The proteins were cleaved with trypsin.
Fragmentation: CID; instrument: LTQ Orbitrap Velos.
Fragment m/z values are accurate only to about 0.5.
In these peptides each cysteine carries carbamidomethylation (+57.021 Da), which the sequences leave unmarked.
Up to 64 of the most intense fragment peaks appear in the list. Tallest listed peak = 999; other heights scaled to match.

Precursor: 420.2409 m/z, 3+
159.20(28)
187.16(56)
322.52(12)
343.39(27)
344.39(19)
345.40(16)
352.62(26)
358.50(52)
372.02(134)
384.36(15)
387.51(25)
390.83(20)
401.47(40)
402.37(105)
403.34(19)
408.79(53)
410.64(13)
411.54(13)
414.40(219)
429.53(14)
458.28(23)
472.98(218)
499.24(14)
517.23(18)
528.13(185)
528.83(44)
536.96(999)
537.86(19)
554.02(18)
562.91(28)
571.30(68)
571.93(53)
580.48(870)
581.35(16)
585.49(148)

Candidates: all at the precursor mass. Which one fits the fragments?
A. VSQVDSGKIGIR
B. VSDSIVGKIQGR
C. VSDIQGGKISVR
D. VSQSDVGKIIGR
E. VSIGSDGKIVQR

Option: D; peptide: VSQSDVGKIIGR.

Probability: 0.99
Labelled peaks: 458.28 -> y4 | 372.02 -> y7 2+ | 472.98 -> y9 2+ | 536.96 -> y10 2+ | 580.48 -> y11 2+ | 187.16 -> b2 | 402.37 -> b4 | 401.47 -> b8 2+ | 528.13 -> y10-H2O 2+ | 159.20 -> a2 | 414.40 -> p-H2O 3+ | 403.34 -> b4 M+1